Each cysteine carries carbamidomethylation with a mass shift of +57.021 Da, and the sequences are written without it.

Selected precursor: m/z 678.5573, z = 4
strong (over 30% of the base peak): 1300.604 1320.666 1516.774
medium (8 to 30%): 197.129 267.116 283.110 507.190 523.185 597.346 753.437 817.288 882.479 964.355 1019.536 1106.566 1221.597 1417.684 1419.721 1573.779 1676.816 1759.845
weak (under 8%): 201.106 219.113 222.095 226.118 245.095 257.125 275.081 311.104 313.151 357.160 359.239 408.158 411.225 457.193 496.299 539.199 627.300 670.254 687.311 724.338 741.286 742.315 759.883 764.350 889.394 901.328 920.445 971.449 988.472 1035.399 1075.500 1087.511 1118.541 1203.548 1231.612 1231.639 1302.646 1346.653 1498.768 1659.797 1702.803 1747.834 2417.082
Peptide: M[+15.9949]YPMYDFACPVVDSHEGVTHALR
Certainty: high
Calculated monoisotopic mass: 2710.1978 Da | Precursor mass error: +0.8 ppm | Cleavages seen: 17 of 22 | Protein: glutamate--tRNA ligase (SMACR_05130, A0A8S8ZMM9) | Residues: 299-321 | Neutral mass: 2710.200 Da | Residues whose order the peaks leave open: M1-Y2, Y5-D6, G17-V18, A21-R23
Identified fragments: y14 (1516.77), y12 (1320.67), y10 (1106.57), y11 (1221.60), y7 (753.44), y8 (882.48), y15 (1676.82), y9 (1019.54), y13 (1419.72), b6 (817.29), a2 (283.11), b7 (964.36), y5 (597.35), int. PMYD (507.19), int. PV (197.13), b8 (1035.40), y14-H2O (1498.77), int. PVVD (411.23), y16 (1747.83), int. FA (219.11), y4 (496.30), b3 (408.16), y15-NH3 (1659.80), b4 (539.20), y3 (359.24), y12-H2O (1302.65), b2 (311.10), int. CPV (357.16)
Probable co-eluting peptide: AATSGQAFPQSVFDHWER, charge 3, m/z 678.65; its peaks: y4 (627.30), y6 (889.39), y8 (1075.50), y9 (1203.55), y10 (1300.60)

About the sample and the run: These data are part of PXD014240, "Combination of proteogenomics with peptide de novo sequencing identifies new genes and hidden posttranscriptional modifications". Organism: Sordaria macrospora. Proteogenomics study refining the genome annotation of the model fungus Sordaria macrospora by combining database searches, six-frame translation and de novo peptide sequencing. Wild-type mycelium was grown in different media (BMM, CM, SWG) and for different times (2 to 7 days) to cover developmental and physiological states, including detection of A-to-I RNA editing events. Conditions of this sample: strain: R19027 (wild type); genotype: wild type; genome: PRJNA391581; material: mycelium; time: 7 days; medium: BMM liquid medium; method: trypsin digestion, pH 8. The proteins had been digested by trypsin.